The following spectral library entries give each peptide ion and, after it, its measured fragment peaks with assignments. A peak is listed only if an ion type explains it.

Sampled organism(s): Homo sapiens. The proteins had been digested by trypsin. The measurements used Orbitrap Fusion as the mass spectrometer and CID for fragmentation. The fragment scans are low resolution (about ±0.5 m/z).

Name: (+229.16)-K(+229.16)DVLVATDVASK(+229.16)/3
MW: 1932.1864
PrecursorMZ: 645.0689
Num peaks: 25
351.82 43 b2(2+)
376.24 79 y1
377.18 23 y1 iso1
401.37 20 b3(2+)
457.95 57 b4(2+)
463.32 81 y2
464.31 25 y2 iso1
507.64 65 b5(2+)
534.31 88 y3
535.39 21 y3 iso1
542.98 54 b6(2+)
633.29 82 y4
634.42 17 y4 iso1
639.14 70 p-18(3+)
651.13 65 b8(2+)
700.65 83 b9(2+)
730.39 8 y5-18
735.79 73 b10(2+)
748.49 18 y5
779.50 100 b11(2+)
849.55 35 y6
914.62 13 b4
920.50 31 y7
1013.71 8 b5
1019.57 9 y8
ID confidence: 99%

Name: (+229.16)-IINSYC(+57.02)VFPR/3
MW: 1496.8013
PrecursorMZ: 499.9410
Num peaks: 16
272.10 17 y2
339.75 61 y5(2+)
401.93 68 b5-18(2+)
419.27 76 y3
420.22 19 y3 iso1
421.36 19 y6(2+)
490.66 84 b6(2+)
494.01 64 p-18(3+)
518.34 86 y4
519.24 16 y4 iso1
540.41 34 b7(2+)
639.46 17 b4-18
657.48 27 b4
678.37 100 y5
679.30 55 y5 iso1
820.50 20 b5
ID confidence: 99%

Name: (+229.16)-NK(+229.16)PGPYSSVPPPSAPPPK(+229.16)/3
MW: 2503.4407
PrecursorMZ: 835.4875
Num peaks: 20
334.21 4 y4(2+)
461.85 3 y7(2+)
473.27 3 y2
510.44 10 y8(2+)
558.31 3 b6(2+)
558.98 100 y9(2+)
570.29 3 y3
667.49 17 y4
668.37 3 y4 iso1
686.10 6 b9-18(2+)
694.80 33 b9(2+)
743.52 7 b10(2+)
919.62 9 b14(2+)
922.57 5 y7
923.46 2 y7 iso1
1019.55 5 y8
1020.71 1 y8 iso1
1116.67 21 y9
1117.64 8 y9 iso1
1388.84 43 b9
ID confidence: 99%

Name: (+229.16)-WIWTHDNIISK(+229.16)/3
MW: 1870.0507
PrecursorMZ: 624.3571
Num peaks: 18
376.26 22 y1
377.23 6 y1 iso1
463.29 56 y2
464.27 13 y2 iso1
535.06 28 b6(2+)
576.37 74 y3
577.44 23 y3 iso1
592.00 71 b7(2+)
618.66 35 p-18(3+)
648.49 100 b8(2+)
689.52 10 y4
705.01 26 b9(2+)
715.35 5 b3
739.48 9 b10-18(2+)
748.71 9 b10(2+)
803.46 7 y5
816.54 9 b4
918.59 6 y6
ID confidence: 99%

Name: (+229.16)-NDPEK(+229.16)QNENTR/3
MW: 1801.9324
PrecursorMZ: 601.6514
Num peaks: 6
230.23 3 b2(2+)
390.21 2 y3
459.23 54 b2
460.23 11 b2 iso1
559.94 6 y7(2+)
673.00 100 y9(2+)
ID confidence: 99%